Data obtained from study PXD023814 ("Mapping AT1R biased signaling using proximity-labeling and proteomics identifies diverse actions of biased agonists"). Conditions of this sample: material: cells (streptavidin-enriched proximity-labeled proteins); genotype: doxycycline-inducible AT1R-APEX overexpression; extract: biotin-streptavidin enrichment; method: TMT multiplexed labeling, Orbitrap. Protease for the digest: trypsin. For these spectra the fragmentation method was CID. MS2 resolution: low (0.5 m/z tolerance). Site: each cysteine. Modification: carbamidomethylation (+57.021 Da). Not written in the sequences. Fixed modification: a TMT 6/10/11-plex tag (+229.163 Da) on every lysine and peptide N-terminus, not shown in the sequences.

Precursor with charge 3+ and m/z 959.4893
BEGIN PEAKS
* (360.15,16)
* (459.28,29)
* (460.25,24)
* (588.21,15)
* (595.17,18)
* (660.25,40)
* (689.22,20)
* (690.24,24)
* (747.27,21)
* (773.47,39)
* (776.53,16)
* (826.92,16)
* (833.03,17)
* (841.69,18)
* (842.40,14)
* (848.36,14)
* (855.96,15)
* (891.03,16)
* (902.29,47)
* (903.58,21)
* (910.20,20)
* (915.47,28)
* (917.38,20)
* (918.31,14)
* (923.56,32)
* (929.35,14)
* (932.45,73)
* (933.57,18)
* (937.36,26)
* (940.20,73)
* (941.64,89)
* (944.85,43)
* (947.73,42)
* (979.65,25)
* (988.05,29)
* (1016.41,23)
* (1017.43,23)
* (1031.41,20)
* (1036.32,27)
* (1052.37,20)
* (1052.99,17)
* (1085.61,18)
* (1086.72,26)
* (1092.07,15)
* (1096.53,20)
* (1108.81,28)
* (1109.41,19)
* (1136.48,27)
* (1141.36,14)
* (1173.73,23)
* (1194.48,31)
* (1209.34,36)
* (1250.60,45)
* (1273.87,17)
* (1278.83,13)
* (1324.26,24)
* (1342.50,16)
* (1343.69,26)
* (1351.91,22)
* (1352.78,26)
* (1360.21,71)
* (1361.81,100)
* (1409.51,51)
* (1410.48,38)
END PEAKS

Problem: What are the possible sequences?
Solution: {"TEAESWYQTKYEELQQTAGR": "very strong, 99%"}

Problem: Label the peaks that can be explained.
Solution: y6 or b4 (660.25) | b5 (747.27) | y7 (773.47) | y11++ (776.53) | y12++ (826.92) | b10-H2O++ (833.03) | b10++ (842.40) | y13++ (891.03) | y8 (902.29) | b11++ (923.56) | b12++ (988.05) | y9 (1031.41) | b13++ (1052.37) | b7 (1096.53) | y16++ or b14++ (1108.81) | y17++ (1173.73) | y10 (1194.48) | y18++ (1209.34) | y19++ (1273.87) | b19++ (1351.91)

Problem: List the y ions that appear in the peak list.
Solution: y7, y8, y9, y10, y11, y12, y13, y17, y18 and y19.